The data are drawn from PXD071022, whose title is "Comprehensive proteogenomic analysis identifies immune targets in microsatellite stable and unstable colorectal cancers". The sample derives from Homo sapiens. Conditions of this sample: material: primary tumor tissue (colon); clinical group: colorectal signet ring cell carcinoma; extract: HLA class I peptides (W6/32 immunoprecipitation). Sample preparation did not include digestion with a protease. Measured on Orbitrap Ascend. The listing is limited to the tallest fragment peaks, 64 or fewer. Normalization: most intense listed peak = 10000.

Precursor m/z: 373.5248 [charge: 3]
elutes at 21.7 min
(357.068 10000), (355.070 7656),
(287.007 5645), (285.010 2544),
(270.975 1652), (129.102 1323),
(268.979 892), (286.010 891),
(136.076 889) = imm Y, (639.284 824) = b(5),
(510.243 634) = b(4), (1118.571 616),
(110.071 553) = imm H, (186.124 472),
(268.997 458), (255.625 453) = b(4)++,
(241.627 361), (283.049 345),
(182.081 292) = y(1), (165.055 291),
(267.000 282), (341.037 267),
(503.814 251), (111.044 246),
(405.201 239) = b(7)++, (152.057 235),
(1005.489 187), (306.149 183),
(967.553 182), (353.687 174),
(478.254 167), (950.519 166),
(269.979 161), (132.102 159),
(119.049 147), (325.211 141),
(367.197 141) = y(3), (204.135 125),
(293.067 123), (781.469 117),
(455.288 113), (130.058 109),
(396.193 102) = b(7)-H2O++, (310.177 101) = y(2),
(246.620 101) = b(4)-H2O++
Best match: RTDHELGKY [90%]
PTMs: none
Formula: C48H75N15O16
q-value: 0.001
Source protein: Rac GTPase-activating protein 1 (RACGAP1, Q9H0H5)
Residues: 46-54
Precursor neutral mass: 1117.553 Da
Stretches of unproven order: R1-H4